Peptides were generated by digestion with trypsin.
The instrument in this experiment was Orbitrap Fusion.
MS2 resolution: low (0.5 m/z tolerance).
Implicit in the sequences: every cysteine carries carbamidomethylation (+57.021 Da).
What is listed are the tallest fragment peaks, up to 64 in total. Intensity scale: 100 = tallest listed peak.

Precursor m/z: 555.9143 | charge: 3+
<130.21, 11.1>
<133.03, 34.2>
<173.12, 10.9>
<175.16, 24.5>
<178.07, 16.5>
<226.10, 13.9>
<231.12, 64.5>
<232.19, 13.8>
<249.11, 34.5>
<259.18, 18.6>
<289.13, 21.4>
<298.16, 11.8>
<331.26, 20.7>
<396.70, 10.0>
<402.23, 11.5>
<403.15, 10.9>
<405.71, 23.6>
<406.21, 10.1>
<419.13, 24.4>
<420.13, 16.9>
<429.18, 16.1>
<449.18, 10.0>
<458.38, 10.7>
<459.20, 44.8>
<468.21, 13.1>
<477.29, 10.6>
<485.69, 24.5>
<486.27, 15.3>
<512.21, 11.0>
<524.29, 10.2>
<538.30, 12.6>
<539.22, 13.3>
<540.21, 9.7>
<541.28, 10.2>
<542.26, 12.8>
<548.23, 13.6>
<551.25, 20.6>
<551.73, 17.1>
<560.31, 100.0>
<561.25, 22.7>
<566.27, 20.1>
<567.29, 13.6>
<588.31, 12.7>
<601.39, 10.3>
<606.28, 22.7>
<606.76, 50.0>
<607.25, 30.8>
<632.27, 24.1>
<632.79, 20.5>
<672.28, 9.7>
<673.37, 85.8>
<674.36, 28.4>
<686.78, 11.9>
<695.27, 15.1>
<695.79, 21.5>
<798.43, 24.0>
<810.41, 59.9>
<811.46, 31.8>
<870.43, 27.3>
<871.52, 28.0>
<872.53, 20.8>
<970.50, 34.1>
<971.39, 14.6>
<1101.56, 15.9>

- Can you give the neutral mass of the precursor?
  In daltons, 1664.721, from (m/z − 1.00728) × 3.

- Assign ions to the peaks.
    175.16 y1 +R
  331.26 y3 +GV
  459.20 y4 +Q
  560.31 y5 +T
  673.37 y6 +L
  810.41 y7 +H
  405.71 y7++
  970.50 y8 +C
  485.69 y8++
  1101.56 y9 +M
  551.25 y9++
  695.79 y11++ +CQ
  419.13 b3-H2O
  249.11 a2
  542.26 y5-H2O or y9-H2O++
  561.25 y5 isotope
  674.36 y6 isotope
  811.46 y7 isotope
  971.39 y8 isotope

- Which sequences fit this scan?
  EFCQMCHLTQGVR
Estimated probability: 99%

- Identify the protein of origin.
  Inositol-1-monophosphatase (Tery_0756, Q117Z0), residues 175 to 187.

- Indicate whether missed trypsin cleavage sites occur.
  It has none.

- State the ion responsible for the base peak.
  m/z 560.31 = y5; the last 5 residues (TQGVR), charge 1+.